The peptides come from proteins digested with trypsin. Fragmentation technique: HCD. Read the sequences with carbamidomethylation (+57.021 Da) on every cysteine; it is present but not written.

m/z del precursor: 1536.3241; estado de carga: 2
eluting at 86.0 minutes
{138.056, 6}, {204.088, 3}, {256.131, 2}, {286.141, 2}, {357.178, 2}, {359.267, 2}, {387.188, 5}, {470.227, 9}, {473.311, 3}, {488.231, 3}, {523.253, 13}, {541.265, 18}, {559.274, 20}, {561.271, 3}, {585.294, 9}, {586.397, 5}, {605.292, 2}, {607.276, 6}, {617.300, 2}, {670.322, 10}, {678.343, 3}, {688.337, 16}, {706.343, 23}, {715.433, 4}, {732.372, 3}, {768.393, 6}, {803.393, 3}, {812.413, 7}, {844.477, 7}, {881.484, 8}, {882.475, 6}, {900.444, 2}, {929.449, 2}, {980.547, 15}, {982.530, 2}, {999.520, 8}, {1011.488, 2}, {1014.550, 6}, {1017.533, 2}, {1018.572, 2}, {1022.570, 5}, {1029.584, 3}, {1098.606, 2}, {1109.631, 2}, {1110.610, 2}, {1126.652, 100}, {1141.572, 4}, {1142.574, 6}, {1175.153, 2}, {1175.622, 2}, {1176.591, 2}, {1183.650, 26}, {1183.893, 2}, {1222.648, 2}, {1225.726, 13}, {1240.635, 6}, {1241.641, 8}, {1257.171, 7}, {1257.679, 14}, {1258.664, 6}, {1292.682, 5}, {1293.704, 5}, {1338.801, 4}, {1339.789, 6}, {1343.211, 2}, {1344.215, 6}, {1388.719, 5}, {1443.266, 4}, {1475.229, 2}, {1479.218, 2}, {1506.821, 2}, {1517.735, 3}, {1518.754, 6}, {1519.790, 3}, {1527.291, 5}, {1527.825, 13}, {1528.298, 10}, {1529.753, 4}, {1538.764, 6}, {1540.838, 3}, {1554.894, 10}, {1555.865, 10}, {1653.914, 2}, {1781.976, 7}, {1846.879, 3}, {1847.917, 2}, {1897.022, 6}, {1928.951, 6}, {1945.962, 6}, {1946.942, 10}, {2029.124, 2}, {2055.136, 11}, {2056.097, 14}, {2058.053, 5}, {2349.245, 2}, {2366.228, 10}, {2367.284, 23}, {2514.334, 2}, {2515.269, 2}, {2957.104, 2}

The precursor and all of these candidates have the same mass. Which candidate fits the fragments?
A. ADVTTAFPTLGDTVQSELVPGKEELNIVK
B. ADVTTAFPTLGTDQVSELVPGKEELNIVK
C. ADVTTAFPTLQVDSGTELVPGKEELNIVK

ADVTTAFPTLGTDQVSELVPGKEELNIVK, candidate B.

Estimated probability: 99%
Fragment ions: {"y10": 1126.652, "y22^2+": 1183.650, "b7": 706.343, "b6": 559.274, "b6-18": 541.265, "b7-18": 688.337, "y23^2+ iso1": 1257.679, "p-17^2+": 1527.825, "y11": 1225.726, "y19": 2055.136, "y14": 1554.894, "b5-18": 470.227, "b10-18": 999.520, "y7": 844.477, "y16": 1781.976, "y23^2+": 1257.171, "b19": 1945.962, "b19-17": 1928.951, "y17": 1897.022, "y5": 586.397, "p-18^2+": 1527.291, "b4": 387.188, "y24^2+": 1292.682, "y27^2+": 1443.266, "y12": 1338.801, "y6": 715.433, "a7": 678.343, "y4": 473.311, "b5": 488.231, "b15": 1517.735, "b18": 1846.879, "y9": 1029.584, "b8": 803.393, "y15": 1653.914, "y3": 359.267, "b10": 1017.533, "internal-ELN": 357.178, "y25^2+": 1343.211, "y10-17": 1109.631, "y22-17": 2349.245, "y22-17^2+": 1175.153, "b3": 286.141}